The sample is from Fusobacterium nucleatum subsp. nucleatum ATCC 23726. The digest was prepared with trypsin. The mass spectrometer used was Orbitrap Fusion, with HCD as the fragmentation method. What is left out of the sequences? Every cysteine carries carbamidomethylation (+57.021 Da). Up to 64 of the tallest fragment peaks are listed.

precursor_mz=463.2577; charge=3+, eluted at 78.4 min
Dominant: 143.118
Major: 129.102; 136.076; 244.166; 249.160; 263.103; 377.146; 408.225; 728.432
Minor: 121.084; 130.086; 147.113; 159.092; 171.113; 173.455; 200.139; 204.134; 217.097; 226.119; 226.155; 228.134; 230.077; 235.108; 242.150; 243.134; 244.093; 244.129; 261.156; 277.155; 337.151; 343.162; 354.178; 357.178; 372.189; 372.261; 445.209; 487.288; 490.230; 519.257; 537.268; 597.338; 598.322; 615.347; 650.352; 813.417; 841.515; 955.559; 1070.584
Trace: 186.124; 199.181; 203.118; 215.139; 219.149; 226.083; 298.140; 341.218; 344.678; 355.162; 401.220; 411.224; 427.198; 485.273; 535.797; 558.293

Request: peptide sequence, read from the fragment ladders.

The precursor sits at m/z 463.2577 with charge 3+, so the neutral mass is 1386.751 Da.

y ladder from the C-terminus, baseline water + proton = 19.018:
y1 147.113: +128.095 = K
y2 244.166: +97.053 = P
y3 372.261: +128.095 = K
y4 487.288: +115.027 = D
y5 615.347: +128.059 = Q
y6 728.432: +113.085 = L/I
y7 841.515: +113.083 = L/I
y8 955.559: +114.044 = N
y9 1070.584: +115.025 = D
What remains between the final y ion and the whole peptide (MH+)? 317.17 = an open gap

Result: [317.17 Da]DNLLQDKPK, incomplete where a mass is shown. Leu and Ile weigh the same, so both are written L.

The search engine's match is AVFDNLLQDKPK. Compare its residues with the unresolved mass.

- AVF: calculated 317.174, observed 317.17
Whole peptide: calculated 1386.751 Da, measured 1386.751.

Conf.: 0.99
Matched peaks: {"y1 +K": 147.11, "y2 +P": 244.17, "y3 +K": 372.26, "y4 +D": 487.29, "y5 +Q": 615.35, "y6 +L": 728.43, "y7 +L": 841.52, "y8 +N": 955.56, "y9 +D": 1070.58, "y9++": 535.80, "b2 +AV": 171.11, "y1-H2O": 129.10, "y1-NH3": 130.09, "y2-H2O": 226.16, "y5-H2O": 597.34, "y5-NH3": 598.32, "y11-NH3++": 650.35, "a2": 143.12, "int NLL": 341.22, "int DNL": 343.16, "int LQD": 357.18, "int QDK": 372.19, "int FDN": 377.15, "int LQDK": 485.27, "int FDNL": 490.23}
Apparently also in the isolation window: LYIEFGGK (2+, m/z 463.75): y2 204.13, y3 261.16, b2 277.16, y4 408.23, y5 537.27, y7 813.42